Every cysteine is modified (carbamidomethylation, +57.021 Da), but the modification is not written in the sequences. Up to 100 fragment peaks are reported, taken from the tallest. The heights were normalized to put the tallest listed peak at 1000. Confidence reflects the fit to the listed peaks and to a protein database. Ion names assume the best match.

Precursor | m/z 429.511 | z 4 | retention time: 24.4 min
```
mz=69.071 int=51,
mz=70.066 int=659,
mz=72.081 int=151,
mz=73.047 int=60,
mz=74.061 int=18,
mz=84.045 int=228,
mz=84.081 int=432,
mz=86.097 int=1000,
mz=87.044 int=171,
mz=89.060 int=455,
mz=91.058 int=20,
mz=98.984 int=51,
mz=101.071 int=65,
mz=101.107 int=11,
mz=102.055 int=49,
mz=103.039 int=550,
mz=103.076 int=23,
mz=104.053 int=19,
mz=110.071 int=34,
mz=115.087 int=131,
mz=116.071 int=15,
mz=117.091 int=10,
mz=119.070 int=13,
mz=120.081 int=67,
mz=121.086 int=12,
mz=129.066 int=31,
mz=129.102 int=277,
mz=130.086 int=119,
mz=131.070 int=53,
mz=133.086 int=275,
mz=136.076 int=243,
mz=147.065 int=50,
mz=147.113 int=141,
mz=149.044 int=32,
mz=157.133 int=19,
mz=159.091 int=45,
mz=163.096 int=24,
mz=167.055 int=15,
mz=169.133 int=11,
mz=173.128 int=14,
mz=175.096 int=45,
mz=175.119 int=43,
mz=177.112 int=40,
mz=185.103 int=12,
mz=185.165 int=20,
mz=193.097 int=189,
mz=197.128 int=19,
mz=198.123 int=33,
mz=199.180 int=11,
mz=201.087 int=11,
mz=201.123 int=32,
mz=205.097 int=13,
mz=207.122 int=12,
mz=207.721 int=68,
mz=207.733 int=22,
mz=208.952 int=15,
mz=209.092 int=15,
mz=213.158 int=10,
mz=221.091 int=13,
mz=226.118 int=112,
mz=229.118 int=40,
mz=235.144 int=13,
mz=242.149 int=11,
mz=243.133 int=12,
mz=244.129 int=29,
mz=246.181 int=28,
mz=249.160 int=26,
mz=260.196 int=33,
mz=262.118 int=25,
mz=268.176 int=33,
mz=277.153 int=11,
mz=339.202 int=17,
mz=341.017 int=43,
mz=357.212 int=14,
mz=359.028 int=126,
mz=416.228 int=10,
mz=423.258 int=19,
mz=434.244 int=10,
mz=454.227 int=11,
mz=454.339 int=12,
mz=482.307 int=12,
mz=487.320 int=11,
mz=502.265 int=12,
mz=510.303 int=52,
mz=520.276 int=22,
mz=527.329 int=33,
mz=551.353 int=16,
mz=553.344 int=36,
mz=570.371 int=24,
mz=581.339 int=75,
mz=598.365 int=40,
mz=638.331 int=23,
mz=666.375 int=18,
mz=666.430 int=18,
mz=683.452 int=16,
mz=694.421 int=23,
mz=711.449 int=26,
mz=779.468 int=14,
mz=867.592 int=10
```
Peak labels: 147.11 -> y1, 74.06 -> y1 2+, 260.20 -> y2, 423.26 -> y3, 551.35 -> y4, 666.38 -> y5, 779.47 -> y6, 527.33 -> b4, 598.37 -> b5, 711.45 -> b6, 129.10 -> y1-H2O, 130.09 -> y1-NH3, 268.18 -> b2-NH3, 510.30 -> b4-NH3, 581.34 -> b5-NH3, 694.42 -> b6-NH3, 101.11 -> a1, 570.37 -> a5, 683.45 -> a6, 339.20 -> internal IPQ, 357.21 -> internal IDK, 454.23 -> internal PQID, 520.28 -> internal IDKY, 70.07 -> immonium P, 84.05 -> immonium E-H2O, 84.08 -> immonium K-NH3, 86.10 -> immonium L/I, 101.07 -> immonium Q, 102.06 -> immonium E, 136.08 -> immonium Y
Likeliest peptide: KRIEAIPQIDKYLK
How sure: 99%
Molecular formula: C79H135N21O21 | Monoisotopic mass: 1714.0141 Da | Matched intensity: 50% | Cleavages seen: 9 of 13 | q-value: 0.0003 | Taxon: Schistosoma japonicum | Neutral mass: 1714.015 Da | Residues whose order the peaks leave open: K1-E4, P7-Q8

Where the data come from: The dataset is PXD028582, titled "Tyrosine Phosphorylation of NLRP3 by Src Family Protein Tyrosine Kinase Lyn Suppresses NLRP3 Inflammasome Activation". Sample organism: Mus musculus. The protease used was trypsin. Acquired on Q Exactive HF.